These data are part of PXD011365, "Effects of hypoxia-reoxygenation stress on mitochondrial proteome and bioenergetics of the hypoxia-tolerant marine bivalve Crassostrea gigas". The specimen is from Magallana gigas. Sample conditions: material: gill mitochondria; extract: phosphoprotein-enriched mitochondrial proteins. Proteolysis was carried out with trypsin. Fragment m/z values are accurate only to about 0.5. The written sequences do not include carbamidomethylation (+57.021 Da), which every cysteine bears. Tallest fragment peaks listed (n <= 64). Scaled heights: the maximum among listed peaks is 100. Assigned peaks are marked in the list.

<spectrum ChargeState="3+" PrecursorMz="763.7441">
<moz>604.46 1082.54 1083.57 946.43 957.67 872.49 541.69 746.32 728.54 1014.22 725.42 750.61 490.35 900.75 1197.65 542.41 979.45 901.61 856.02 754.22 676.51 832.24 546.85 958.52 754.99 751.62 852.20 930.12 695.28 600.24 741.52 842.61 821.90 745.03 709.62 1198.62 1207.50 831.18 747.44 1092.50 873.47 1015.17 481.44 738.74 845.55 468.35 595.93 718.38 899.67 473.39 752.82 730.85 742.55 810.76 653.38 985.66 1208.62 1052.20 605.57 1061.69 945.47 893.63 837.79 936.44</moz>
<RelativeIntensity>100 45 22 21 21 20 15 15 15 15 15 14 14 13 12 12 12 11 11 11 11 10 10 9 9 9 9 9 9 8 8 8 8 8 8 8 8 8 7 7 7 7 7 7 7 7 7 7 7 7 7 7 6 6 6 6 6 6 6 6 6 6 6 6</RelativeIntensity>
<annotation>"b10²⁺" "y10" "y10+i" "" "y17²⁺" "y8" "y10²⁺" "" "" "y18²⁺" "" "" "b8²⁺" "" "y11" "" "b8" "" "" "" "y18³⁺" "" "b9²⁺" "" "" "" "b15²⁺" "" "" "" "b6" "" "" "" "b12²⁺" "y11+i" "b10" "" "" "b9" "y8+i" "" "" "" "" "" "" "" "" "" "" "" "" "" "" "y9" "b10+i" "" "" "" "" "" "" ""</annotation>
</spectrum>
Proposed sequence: DFIDHLTHIDPIDGIVLIDK
Posterior probability: 0.99
Calculated mass: 2288.2052 Da
Mass error: +2.3 ppm
Share of listed intensity explained: 49%
Measured neutral mass: 2288.210 Da